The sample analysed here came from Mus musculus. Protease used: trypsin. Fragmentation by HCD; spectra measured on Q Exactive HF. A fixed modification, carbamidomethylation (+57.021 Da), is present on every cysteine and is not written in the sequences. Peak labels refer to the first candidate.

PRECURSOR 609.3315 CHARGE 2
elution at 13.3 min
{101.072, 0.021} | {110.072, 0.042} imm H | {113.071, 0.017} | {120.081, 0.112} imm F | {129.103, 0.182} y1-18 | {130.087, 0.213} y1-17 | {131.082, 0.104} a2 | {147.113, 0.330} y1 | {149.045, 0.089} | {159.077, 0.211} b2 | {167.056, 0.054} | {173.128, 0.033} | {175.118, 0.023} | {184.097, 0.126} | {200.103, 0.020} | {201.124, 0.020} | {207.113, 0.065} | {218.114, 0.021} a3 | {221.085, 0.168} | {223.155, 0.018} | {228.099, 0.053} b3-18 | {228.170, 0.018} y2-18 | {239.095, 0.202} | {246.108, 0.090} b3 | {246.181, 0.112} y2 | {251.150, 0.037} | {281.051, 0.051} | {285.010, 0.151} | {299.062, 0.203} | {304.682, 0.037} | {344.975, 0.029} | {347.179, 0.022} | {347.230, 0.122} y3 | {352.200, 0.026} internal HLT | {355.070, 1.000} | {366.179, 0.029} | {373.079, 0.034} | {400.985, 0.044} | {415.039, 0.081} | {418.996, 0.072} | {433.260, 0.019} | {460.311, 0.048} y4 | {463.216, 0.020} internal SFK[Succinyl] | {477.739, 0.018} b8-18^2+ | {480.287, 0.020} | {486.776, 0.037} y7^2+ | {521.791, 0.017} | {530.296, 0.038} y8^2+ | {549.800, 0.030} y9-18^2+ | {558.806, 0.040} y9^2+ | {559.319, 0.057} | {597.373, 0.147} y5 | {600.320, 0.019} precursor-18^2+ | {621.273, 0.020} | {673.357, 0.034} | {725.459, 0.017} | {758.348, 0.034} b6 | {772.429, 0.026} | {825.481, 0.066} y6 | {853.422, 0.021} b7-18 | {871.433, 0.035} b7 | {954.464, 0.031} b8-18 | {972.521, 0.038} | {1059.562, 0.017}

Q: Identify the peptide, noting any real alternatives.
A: TGSFK[Succinyl]HLTVK 99%

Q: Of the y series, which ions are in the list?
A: y1, y2, y3, y4, y5, y6, y7, y8 and y9.